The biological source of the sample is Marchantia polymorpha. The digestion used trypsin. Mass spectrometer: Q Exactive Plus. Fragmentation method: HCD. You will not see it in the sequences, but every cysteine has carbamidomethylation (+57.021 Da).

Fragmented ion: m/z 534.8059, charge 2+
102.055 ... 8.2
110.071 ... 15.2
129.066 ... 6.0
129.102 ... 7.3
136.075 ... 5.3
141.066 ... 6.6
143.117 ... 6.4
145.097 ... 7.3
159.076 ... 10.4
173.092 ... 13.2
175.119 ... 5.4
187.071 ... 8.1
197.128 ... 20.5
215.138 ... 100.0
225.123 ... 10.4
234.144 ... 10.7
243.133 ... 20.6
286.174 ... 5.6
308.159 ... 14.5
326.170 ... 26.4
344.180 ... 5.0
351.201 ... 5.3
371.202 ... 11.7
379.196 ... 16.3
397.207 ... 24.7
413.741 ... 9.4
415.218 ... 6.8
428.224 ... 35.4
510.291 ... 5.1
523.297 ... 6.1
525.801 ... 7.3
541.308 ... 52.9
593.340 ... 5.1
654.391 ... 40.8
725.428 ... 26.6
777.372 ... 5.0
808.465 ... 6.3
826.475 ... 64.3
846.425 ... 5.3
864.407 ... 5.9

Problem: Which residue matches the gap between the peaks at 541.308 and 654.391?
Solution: A gap of 113.083 fits leucine or isoleucine (L/I), residue mass 113.084.

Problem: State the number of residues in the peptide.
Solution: 10 residues.

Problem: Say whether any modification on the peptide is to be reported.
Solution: None.

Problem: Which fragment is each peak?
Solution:
102.055 → a1
110.071 → imm H
129.102 → y1-H2O
145.097 → int. TA-CO
173.092 → int. TA
215.138 → a2
225.123 → b2-H2O
234.144 → y2
243.133 → b2
286.174 → int. ITA
326.170 → b3-H2O
344.180 → b3
371.202 → y3
397.207 → b4-H2O
413.741 → y8++
415.218 → b4
428.224 → y4
510.291 → b5-H2O
523.297 → y5-H2O
525.801 → prec-H2O++
541.308 → y5
654.391 → y6
725.428 → y7
808.465 → y8-H2O
826.475 → y8

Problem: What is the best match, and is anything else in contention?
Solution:
1) EITAIIGHSK	high, 99%